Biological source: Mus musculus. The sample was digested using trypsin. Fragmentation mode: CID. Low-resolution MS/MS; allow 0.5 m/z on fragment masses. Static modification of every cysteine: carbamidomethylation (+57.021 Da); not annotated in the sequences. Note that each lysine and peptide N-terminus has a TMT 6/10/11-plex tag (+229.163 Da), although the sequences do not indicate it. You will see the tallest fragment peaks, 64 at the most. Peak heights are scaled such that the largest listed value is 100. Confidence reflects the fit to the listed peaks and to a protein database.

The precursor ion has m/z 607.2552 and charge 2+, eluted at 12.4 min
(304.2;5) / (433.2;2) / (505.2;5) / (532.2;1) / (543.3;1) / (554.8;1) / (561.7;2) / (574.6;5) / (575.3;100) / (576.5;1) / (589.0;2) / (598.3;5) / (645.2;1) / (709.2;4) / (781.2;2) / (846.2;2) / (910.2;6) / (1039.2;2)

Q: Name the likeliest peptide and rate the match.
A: {"CDM(ox)EEER": 0.99}

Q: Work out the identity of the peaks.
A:
| m/z | ion |
|---|---|
| 304.2 | y2 |
| 433.2 | y3 |
| 709.2 | y5 |
| 505.2 | b2 |
| 781.2 | b4 |
| 910.2 | b5 |
| 1039.2 | b6 |
| 598.3 | prec-H2O++ |